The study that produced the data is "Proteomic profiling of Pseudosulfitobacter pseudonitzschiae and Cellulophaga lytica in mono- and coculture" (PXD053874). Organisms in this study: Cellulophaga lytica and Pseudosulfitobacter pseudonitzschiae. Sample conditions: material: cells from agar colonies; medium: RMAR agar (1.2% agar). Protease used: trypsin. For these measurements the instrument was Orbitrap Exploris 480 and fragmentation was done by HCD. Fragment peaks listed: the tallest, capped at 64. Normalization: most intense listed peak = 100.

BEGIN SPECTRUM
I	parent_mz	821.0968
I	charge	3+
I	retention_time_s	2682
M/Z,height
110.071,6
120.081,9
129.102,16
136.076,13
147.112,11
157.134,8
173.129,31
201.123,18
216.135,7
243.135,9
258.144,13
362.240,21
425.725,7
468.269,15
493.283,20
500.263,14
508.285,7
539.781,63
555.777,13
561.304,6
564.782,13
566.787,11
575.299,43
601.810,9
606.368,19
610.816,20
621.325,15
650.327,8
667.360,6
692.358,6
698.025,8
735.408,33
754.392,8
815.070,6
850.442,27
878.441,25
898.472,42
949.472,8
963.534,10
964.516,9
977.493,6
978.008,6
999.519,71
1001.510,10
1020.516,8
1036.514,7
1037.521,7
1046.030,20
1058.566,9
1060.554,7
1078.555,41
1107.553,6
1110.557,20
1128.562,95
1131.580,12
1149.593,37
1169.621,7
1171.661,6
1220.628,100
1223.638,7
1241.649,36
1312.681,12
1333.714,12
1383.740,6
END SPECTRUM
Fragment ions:
ion	m/z
y1	147.112
y3	362.240
y4	493.283
y5	606.368
y7	898.472
y8	999.519
y8++	500.263
y9	1128.562
y9++	564.782
y10	1241.649
y10++	621.325
y11	1312.681
y12++	692.358
y17++	977.493
y18++	1046.030
y20+++	754.392
b2	201.123
b3	258.144
b5	508.285
b7	735.408
b8	850.442
b8++	425.725
b9	963.534
b10	1078.555
b10++	539.781
b11	1149.593
b11++	575.299
b12	1220.628
b12++	610.816
b13	1333.714
b13++	667.360
y1-H2O	129.102
y9-H2O	1110.557
y9-H2O++	555.777
y10-H2O	1223.638
y18-NH3++	1037.521
b11-H2O	1131.580
b11-NH3++	566.787
b12-H2O++	601.810
a2	173.129
SK internal	216.135
IE internal	243.135
H immonium	110.071
Y immonium	136.076
Likeliest peptide: SIGIHLNDLDAAIETYELMSKK (prob. 99%)
Mods: none | Chemical formula: C108H177N27O36S | Theoretical neutral mass: 2460.2570 Da | Error: +4.7 ppm | Share of listed intensity explained: 85% | Bond coverage: 17 of 21 | Protein's organism: Cellulophaga lytica | Neutral mass: 2460.269 Da | Order not fixed by the main ion series: S1-I2, L6-N7, Y16-E17, S20-K21